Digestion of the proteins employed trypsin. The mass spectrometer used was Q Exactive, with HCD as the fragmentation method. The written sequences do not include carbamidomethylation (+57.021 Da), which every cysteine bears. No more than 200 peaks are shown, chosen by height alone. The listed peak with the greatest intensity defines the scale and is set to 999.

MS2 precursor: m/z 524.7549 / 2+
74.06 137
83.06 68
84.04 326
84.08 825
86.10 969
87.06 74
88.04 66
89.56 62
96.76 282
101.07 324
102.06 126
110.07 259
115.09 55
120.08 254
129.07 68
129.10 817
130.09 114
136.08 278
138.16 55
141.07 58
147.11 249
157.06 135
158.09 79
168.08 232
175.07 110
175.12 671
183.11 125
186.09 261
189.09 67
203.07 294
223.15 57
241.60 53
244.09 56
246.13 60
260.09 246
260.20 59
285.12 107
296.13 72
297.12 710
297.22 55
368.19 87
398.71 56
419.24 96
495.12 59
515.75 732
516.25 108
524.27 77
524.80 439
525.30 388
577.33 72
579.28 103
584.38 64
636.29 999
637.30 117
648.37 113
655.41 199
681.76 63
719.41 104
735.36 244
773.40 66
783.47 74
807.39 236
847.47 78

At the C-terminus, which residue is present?
Arginine, R.

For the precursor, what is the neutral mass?
Evaluating 2 × (m/z − 1.00728) gives 1047.495 Da.

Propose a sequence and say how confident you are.
QGQVGCLMR - confident

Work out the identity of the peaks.
  636.29 y5
  86.10 immonium L/I
  515.75 prec-H2O 2+
  297.12 b3-NH3
  175.12 y1
  84.04 immonium Q-NH3
  101.07 a1
  186.09 b2
  735.36 y6
  168.08 b2-H2O
  637.30 y5 isotope
  516.25 prec-H2O 2+ isotope
  579.28 y4
  419.24 y3
  368.19 y6 2+
  158.09 a2
  296.13 b3-H2O
Further peaks fit a co-eluting peptide: SDGAAAVM[Oxidation]LAK [z=2] - y1 147.11, b2 203.07, b3 260.09, y6 648.37, y7 719.41, y9 847.47